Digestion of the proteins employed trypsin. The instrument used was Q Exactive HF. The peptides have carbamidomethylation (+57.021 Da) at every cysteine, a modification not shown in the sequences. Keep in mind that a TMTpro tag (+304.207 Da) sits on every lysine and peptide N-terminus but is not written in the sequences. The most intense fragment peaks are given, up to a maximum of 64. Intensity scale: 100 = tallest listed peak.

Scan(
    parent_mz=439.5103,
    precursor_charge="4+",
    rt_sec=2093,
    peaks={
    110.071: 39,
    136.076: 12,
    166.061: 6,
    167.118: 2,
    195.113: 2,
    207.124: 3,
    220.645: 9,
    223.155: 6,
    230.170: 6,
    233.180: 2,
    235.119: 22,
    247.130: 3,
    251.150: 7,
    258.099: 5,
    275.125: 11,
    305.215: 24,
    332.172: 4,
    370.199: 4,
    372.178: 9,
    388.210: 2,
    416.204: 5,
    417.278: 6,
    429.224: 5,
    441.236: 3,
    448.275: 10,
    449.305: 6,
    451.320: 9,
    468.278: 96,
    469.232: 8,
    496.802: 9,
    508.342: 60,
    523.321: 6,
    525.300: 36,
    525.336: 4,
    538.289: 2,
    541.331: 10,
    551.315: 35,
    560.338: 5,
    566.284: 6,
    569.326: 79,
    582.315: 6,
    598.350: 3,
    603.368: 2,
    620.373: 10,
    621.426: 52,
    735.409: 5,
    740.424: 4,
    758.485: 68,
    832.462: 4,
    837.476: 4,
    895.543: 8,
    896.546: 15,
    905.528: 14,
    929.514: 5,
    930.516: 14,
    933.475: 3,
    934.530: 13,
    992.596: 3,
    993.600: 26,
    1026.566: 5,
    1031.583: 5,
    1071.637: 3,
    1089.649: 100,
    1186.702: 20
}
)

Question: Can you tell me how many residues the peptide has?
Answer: Peptide length = 10 residues.

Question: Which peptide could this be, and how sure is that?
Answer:
#1 YTPPPHHLGK (confident)

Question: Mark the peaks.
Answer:
110.071: imm. H
136.076: imm. Y
167.118: int(PP-CO)
195.113: int(PP)
207.124: int(PH-CO)
223.155: int(HL-CO)
235.119: int(PH)
247.130: int(HH-CO)
251.150: int(HL)
275.125: int(HH)
305.215: whole tag
332.172: int(PPH)
372.178: int(PHH)
388.210: int(HHL)
429.224: int(PPPH)
448.275: y5++
451.320: y1
468.278: b1
469.232: int(PPHH)
496.802: y6++
508.342: y2
541.331: a2
551.315: b2-H2O
566.284: int(PPPHH)
569.326: b2
582.315: int(PPHHL)
621.426: y3
758.485: y4
895.543: y5
992.596: y6
1089.649: y7
1186.702: y8

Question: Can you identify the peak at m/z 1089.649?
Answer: The peak at m/z 1089.649 comes from y7, that is, the last 7 residues (PPHHLGK), charge 1+.

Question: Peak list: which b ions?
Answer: b1 and b2.